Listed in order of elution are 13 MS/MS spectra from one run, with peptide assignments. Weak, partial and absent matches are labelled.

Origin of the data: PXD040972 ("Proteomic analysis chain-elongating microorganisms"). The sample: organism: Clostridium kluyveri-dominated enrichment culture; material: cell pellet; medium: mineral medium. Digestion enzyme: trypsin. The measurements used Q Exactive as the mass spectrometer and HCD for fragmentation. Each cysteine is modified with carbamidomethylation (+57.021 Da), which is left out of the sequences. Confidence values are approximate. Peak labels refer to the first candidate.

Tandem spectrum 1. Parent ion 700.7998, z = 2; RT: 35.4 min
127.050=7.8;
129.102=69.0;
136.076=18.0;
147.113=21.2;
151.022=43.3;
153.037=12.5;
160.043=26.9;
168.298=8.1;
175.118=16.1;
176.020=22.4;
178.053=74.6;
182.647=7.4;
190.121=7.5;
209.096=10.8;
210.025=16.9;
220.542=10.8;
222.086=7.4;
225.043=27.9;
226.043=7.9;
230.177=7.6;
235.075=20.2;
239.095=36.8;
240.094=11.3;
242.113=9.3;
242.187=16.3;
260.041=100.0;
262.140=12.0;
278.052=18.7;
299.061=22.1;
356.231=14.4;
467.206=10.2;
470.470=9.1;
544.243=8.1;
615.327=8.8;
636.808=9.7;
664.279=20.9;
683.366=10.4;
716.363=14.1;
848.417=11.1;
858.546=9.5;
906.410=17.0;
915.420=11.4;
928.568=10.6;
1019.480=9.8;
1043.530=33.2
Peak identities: {"147.113": "y1", "262.140": "y2", "664.279": "y6", "906.410": "y8", "1019.480": "y9", "235.075": "b2", "129.102": "y1-H2O"}
Candidate sequences:
1) SM[Oxidation]M[Oxidation]IEITGDEDK, probability 0.90

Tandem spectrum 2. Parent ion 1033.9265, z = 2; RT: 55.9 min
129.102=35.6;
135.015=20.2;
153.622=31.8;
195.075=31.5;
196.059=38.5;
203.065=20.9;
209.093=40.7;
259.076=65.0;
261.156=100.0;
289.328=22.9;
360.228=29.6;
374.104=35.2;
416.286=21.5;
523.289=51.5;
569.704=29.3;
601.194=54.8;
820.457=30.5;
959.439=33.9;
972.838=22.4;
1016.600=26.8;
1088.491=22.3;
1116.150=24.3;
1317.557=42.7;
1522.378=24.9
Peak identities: {"261.156": "y2", "360.228": "y3", "523.289": "y4", "959.439": "y8", "1088.491": "y9", "1317.557": "y11", "129.102": "y1-H2O", "259.076": "b2-H2O", "374.104": "b3-H2O", "203.065": "DS internal"}
Candidate sequences:
1) EM[Oxidation]DSGTLNDEGSYEYVNK, probability 0.90

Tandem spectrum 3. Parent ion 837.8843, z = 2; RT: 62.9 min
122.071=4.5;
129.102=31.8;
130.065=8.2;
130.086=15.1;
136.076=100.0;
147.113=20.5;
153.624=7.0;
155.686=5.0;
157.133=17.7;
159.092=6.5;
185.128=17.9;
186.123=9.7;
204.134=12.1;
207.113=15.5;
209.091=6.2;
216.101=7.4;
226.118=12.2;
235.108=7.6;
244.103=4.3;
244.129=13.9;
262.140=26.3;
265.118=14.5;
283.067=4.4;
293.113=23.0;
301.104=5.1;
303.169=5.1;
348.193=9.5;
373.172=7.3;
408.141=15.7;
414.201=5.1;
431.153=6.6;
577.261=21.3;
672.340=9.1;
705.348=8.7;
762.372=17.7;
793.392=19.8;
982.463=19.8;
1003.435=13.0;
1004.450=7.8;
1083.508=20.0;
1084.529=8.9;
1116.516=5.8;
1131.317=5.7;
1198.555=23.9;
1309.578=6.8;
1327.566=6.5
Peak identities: {"147.113": "y1", "262.140": "y2", "577.261": "y4", "705.348": "y5", "762.372": "y6", "982.463": "y8", "1083.508": "y9", "1327.566": "y11", "185.128": "b2", "348.193": "b3", "129.102": "y1-H2O", "130.086": "y1-NH3", "244.129": "y2-H2O", "373.172": "y3-H2O", "1309.578": "y11-H2O", "157.133": "a2", "186.123": "GK internal", "207.113": "AY-CO internal", "235.108": "AY internal", "265.118": "YE-CO internal", "293.113": "YE internal", "408.141": "YED internal", "431.153": "WED internal", "136.076": "imm. Y", "159.092": "imm. W"}
Candidate sequences:
1) LAYEDTGYGKWEDK, probability 0.99

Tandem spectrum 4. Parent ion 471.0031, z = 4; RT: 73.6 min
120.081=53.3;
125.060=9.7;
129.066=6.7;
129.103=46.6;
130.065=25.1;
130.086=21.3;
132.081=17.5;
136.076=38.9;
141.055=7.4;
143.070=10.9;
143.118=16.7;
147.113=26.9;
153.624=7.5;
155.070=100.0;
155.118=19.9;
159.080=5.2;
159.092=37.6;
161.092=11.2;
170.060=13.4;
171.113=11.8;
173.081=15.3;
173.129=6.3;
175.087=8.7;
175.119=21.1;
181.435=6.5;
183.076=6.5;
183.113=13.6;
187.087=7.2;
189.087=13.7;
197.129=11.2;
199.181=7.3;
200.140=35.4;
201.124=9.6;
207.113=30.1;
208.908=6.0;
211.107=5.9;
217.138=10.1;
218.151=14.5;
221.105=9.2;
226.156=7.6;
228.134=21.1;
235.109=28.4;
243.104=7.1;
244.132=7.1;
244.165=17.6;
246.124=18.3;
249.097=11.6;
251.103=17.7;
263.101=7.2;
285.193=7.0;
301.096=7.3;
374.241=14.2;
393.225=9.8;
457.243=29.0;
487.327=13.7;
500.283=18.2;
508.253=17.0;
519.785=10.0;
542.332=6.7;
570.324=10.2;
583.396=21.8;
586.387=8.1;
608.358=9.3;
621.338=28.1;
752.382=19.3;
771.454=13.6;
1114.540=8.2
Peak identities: {"147.113": "y1", "218.151": "y2", "374.241": "y4", "487.327": "y5", "244.165": "y5++", "586.387": "y6", "519.785": "y10++", "457.243": "b5", "570.324": "b6", "129.103": "y1-H2O", "130.086": "y1-NH3", "200.140": "y2-H2O", "201.124": "y2-NH3", "542.332": "a6", "159.092": "imm. W"}
Candidate sequences:
1) KEAGAISWADEHVIGVAK, probability 0.90

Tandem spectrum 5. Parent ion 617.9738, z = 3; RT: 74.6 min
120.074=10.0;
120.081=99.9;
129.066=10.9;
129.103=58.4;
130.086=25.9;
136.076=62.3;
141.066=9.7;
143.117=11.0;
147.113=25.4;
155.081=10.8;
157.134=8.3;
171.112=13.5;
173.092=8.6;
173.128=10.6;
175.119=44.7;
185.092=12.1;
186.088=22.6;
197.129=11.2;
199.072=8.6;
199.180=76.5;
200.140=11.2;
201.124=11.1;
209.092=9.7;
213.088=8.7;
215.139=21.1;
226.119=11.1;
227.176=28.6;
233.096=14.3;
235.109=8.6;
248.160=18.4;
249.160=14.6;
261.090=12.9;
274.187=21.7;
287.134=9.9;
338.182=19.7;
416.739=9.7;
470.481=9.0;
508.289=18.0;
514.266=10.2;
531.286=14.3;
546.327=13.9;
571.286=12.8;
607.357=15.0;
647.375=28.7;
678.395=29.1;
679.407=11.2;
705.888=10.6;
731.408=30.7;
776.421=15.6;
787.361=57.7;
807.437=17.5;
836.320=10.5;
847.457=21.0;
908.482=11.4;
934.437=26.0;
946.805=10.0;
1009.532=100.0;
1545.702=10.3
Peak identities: {"147.113": "y1", "248.160": "y2", "546.327": "y5", "647.375": "y6", "776.421": "y7", "847.457": "y8", "571.286": "b5", "787.361": "b7", "934.437": "b8", "129.103": "y1-H2O", "130.086": "y1-NH3", "287.134": "TAN internal", "514.266": "RIED internal", "120.081": "imm. F"}
Candidate sequences:
1) GRIEDTDFAAETANLTK, probability 0.99

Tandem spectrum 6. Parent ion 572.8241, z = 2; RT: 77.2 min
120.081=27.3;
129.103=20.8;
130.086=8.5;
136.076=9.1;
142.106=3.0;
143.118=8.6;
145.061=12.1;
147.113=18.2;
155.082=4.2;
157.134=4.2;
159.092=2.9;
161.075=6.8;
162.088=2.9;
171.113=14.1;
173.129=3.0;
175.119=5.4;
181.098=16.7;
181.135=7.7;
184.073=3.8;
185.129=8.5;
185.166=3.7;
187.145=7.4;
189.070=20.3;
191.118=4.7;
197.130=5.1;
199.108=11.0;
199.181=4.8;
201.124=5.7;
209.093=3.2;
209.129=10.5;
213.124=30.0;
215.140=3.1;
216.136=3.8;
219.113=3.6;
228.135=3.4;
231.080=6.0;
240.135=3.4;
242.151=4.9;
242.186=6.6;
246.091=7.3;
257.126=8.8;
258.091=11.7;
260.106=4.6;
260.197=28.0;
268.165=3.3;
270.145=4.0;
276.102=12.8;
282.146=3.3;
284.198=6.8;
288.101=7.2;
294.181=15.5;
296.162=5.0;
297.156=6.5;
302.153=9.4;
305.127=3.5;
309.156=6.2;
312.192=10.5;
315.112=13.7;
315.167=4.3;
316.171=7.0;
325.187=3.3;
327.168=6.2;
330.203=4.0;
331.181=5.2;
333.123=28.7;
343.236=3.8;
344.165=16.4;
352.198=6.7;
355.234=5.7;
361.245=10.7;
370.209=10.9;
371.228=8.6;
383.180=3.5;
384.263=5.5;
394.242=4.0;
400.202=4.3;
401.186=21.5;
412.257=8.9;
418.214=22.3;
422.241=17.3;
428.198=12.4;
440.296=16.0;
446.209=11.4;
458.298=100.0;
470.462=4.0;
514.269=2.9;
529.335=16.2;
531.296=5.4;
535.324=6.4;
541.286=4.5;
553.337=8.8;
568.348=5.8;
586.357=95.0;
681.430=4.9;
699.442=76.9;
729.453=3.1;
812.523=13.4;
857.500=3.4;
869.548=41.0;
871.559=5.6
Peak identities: {"147.113": "y1", "260.197": "y2", "361.245": "y3", "458.298": "y4", "529.335": "y5", "586.357": "y6", "699.442": "y7", "812.523": "y8", "869.548": "y9", "145.061": "b2", "276.102": "b3", "333.123": "b4", "446.209": "b5", "129.103": "y1-H2O", "130.086": "y1-NH3", "242.186": "y2-H2O", "343.236": "y3-H2O", "568.348": "y6-H2O", "681.430": "y7-H2O", "258.091": "b3-H2O", "315.112": "b4-H2O", "428.198": "b5-H2O", "541.286": "b6-H2O", "305.127": "a4", "418.214": "a5", "143.118": "GL-CO internal", "161.075": "GM-CO internal", "171.113": "GL internal", "181.098": "PT-H2O internal", "187.145": "TL-CO internal", "189.070": "GM internal", "197.130": "TL-H2O internal", "199.108": "PT internal", "215.140": "TL internal", "242.151": "LGA internal", "246.091": "GMG internal", "270.145": "APT internal", "284.198": "GLL internal", "294.181": "PTL-H2O internal", "302.153": "MGL internal", "312.192": "PTL internal", "327.168": "GAPT internal", "355.234": "LLGA internal"}
Candidate sequences:
1) SGMGLLGAPTLK, probability 0.99

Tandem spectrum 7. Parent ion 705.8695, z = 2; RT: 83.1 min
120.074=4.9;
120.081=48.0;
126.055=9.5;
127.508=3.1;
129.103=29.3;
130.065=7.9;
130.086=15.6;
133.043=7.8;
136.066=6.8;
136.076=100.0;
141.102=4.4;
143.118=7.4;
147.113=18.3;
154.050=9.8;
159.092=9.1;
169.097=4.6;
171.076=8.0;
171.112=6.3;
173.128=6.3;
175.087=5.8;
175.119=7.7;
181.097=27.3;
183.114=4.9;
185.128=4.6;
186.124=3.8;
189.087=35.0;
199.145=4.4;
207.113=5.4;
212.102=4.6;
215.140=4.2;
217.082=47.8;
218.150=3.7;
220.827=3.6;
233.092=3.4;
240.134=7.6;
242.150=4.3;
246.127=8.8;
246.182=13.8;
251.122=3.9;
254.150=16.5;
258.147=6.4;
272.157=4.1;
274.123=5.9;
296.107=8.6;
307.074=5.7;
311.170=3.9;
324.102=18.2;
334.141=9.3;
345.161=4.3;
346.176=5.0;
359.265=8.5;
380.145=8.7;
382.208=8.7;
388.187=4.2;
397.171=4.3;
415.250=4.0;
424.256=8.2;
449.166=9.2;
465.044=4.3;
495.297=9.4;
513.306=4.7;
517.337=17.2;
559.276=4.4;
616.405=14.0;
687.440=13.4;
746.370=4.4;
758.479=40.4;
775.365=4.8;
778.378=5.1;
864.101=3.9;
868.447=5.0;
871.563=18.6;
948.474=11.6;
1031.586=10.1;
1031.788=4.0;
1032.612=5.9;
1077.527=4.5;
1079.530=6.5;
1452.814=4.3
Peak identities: {"147.113": "y1", "246.182": "y2", "359.265": "y3", "517.337": "y5", "616.405": "y6", "687.440": "y7", "758.479": "y8", "871.563": "y9", "1031.586": "y10", "217.082": "b2", "380.145": "b3", "129.103": "y1-H2O", "130.086": "y1-NH3", "189.087": "a2", "143.118": "AV-CO internal", "171.112": "AV internal", "185.128": "IA internal", "215.140": "TI internal", "240.134": "VGT-H2O internal", "242.150": "AAV internal", "246.127": "CI-CO internal", "258.147": "VGT internal", "274.123": "CI internal", "296.107": "YC-CO internal", "324.102": "YC internal", "345.161": "CIA internal", "133.043": "imm. C(cam)", "136.076": "imm. Y"}
Candidate sequences:
1) SEYCIAAVGTIVK, probability 0.99

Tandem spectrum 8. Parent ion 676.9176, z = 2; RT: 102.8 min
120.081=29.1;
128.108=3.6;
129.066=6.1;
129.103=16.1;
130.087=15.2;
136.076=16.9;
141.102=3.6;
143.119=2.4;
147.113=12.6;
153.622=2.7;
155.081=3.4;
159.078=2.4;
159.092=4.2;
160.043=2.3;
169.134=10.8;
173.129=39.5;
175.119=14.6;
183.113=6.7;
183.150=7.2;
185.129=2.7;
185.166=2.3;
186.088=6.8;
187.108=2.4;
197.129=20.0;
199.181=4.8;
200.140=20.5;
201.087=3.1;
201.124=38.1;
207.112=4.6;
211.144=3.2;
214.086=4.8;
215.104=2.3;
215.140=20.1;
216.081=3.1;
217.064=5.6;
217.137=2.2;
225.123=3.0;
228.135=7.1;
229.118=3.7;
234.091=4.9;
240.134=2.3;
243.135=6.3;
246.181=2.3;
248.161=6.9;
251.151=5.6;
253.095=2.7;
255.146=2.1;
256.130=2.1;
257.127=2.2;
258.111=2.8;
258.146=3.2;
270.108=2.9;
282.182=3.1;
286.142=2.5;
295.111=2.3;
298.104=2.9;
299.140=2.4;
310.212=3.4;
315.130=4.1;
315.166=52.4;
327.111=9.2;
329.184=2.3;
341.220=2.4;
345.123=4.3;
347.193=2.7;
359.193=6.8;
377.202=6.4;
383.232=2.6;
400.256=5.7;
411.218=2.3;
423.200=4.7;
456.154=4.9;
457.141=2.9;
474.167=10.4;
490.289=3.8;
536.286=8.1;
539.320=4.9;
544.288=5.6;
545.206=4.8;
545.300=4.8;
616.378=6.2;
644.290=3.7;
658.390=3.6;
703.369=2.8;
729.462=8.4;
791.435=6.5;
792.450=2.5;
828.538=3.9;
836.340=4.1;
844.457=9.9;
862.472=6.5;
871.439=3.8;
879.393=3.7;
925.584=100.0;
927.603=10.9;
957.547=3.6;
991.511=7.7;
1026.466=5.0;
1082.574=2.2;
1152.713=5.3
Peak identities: {"175.119": "y1", "616.378": "y6", "729.462": "y7", "828.538": "y8", "925.584": "y9", "1152.713": "y11", "201.124": "b2", "315.166": "b3", "183.113": "b2-H2O", "173.129": "a2", "310.212": "IPV internal", "329.184": "SAAV internal", "341.220": "INI internal", "539.320": "PVISAA internal"}
Candidate sequences:
1) SINIPVISAAVIR, probability 0.99

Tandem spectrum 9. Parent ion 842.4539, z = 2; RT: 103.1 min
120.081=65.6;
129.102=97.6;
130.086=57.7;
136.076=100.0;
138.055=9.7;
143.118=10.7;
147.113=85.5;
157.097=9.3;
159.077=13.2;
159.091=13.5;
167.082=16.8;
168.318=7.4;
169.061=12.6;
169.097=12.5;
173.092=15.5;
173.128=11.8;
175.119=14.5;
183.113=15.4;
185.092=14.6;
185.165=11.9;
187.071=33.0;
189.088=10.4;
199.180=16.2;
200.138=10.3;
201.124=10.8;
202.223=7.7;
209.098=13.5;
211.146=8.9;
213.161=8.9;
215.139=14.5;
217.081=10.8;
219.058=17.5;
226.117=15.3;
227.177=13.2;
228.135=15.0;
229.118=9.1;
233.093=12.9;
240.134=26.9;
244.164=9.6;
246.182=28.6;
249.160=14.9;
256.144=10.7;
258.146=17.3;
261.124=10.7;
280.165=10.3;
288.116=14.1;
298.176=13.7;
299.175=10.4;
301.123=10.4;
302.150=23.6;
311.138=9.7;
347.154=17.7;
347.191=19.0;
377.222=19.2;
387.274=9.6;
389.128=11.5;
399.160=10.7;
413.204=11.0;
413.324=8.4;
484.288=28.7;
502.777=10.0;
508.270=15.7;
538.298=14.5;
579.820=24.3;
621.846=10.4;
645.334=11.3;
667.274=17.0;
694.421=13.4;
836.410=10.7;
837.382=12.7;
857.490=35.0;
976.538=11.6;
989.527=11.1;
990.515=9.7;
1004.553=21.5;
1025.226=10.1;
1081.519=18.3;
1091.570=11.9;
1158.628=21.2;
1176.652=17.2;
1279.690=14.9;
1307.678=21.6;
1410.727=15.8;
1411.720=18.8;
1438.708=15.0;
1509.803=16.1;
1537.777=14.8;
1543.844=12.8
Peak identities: {"147.113": "y1", "246.182": "y2", "377.222": "y3", "508.270": "y4", "213.161": "b2", "484.288": "b4", "694.421": "b6", "857.490": "b7", "1004.553": "b8", "502.777": "b8++", "538.298": "b9++", "1176.652": "b10", "1307.678": "b11", "1438.708": "b12", "1537.777": "b13", "129.102": "y1-H2O", "130.086": "y1-NH3", "1158.628": "b10-H2O", "579.820": "b10-H2O++", "645.334": "b11-H2O++", "185.165": "a2", "1279.690": "a11", "1410.727": "a12", "1509.803": "a13", "120.081": "imm. F", "136.076": "imm. Y", "1411.720": "a12 13C"}
Candidate sequences:
1) IVRDPIYFATMMVK, probability 0.99

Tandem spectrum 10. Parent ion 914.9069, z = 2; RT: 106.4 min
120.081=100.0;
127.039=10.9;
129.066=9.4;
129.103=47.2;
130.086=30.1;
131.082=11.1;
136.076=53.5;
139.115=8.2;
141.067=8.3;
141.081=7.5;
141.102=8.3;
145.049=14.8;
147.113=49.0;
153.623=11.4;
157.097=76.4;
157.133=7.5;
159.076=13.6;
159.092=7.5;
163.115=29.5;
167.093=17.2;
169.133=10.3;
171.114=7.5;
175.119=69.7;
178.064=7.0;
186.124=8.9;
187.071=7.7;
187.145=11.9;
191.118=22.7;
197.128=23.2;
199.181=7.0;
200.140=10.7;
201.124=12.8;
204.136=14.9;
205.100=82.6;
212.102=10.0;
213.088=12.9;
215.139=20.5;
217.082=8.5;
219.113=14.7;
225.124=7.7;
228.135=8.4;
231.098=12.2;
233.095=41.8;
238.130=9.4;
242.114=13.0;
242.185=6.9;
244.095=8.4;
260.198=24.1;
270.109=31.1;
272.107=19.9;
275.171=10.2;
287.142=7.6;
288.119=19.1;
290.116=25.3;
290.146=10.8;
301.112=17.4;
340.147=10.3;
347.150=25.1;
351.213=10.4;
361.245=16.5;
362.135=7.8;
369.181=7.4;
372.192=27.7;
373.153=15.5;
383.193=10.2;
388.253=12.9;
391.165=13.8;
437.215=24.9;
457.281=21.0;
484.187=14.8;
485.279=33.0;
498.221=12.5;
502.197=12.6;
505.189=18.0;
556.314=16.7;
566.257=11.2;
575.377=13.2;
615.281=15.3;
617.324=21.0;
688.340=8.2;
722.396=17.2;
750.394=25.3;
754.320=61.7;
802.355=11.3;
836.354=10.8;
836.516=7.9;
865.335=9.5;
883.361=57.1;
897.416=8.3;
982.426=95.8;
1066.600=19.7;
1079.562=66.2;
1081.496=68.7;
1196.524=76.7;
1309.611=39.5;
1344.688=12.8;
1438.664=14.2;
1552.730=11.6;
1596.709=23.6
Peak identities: {"175.119": "y1", "290.146": "y2", "437.215": "y3", "566.257": "y4", "754.320": "y6", "883.361": "y7", "982.426": "y8", "1081.496": "y9", "1196.524": "y10", "1309.611": "y11", "1438.664": "y12", "1596.709": "y14", "233.095": "b2", "290.116": "b3", "391.165": "b4", "272.107": "b3-H2O", "373.153": "b4-H2O", "502.197": "b5-H2O", "615.281": "b6-H2O", "205.100": "a2", "131.082": "GT-CO internal", "141.067": "GT-H2O internal", "159.076": "GT internal", "187.071": "EG internal", "213.088": "TE-H2O internal", "231.098": "TE internal", "270.109": "GTE-H2O internal", "288.119": "GTE internal", "120.081": "imm. F"}
Candidate sequences:
1) TMGTELDVVEGMEFDR, probability 0.99

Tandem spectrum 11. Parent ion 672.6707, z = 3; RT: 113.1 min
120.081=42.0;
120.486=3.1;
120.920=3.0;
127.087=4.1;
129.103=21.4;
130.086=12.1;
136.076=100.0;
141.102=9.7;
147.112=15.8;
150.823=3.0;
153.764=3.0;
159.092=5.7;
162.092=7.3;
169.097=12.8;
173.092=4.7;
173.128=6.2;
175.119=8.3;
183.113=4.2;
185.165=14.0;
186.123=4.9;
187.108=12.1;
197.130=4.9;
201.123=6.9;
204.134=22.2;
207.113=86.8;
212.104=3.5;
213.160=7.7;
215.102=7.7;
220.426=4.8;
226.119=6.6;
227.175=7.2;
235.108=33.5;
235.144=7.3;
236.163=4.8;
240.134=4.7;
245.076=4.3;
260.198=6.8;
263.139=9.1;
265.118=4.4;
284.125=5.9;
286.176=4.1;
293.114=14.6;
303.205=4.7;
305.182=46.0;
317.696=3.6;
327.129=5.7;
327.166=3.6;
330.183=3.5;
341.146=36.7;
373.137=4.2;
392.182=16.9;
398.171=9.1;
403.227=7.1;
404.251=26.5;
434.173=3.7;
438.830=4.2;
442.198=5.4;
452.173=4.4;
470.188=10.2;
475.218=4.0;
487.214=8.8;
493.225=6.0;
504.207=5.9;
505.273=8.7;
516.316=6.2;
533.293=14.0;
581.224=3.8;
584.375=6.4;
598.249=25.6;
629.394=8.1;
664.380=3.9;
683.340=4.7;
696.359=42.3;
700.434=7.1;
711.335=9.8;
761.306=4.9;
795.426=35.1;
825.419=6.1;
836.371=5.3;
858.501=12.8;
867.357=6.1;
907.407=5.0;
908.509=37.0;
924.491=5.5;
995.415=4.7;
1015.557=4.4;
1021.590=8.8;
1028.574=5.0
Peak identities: {"147.112": "y1", "204.134": "y2", "305.182": "y3", "404.251": "y4", "533.293": "y5", "696.359": "y6", "795.426": "y7", "908.509": "y8", "1021.590": "y9", "235.108": "b2", "398.171": "b3", "867.357": "b8", "995.415": "b9", "129.103": "y1-H2O", "130.086": "y1-NH3", "186.123": "y2-H2O", "187.108": "y2-NH3", "207.113": "a2", "141.102": "PA-CO internal", "169.097": "PA internal", "173.128": "VT-CO internal", "183.113": "VT-H2O internal", "185.165": "LV-CO internal", "201.123": "VT internal", "213.160": "LV internal", "226.119": "PAG internal", "227.175": "IL internal", "235.144": "VY-CO internal", "245.076": "DE internal", "263.139": "VY internal", "265.118": "YE-CO internal", "293.114": "YE internal", "341.146": "PAGD internal", "373.137": "DEQ internal", "392.182": "VYE internal", "470.188": "PAGDE internal", "598.249": "PAGDEQ internal", "120.081": "imm. F", "136.076": "imm. Y"}
Candidate sequences:
1) SFYPAGDEQILVYEVTGK, probability 0.99

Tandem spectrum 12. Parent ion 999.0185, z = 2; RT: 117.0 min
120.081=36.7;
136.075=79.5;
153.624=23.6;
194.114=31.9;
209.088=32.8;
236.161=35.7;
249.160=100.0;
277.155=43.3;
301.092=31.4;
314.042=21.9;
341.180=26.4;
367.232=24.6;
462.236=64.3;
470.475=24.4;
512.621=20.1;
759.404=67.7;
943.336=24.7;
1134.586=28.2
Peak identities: {"462.236": "y4", "759.404": "y7", "1134.586": "y10", "277.155": "b2", "249.160": "a2", "120.081": "imm. F", "136.075": "imm. Y"}
Candidate sequences:
1) YIIGTISDLDFPLSPSMK, probability 0.60
2) other, probability 0.40

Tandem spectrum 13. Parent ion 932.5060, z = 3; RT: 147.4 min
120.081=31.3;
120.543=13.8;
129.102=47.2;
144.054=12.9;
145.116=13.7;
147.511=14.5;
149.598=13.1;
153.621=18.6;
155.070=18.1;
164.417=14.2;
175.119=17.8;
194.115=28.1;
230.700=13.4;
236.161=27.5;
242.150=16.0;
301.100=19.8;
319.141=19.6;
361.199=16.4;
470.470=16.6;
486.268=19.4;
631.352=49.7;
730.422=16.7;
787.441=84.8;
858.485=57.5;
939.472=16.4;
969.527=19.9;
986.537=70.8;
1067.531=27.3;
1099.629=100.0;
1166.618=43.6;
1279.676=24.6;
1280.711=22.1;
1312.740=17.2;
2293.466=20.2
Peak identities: {"175.119": "y1", "631.352": "y6", "730.422": "y7", "787.441": "y8", "858.485": "y9", "986.537": "y10", "1099.629": "y11", "1312.740": "y13", "242.150": "b3", "1067.531": "b10", "1166.618": "b11", "1279.676": "b12", "969.527": "b18++", "319.141": "FGN internal", "120.081": "imm. F"}
Candidate sequences:
1) AGIKPEQVDEVIFGNVIQAGVGQSLAR, probability 0.90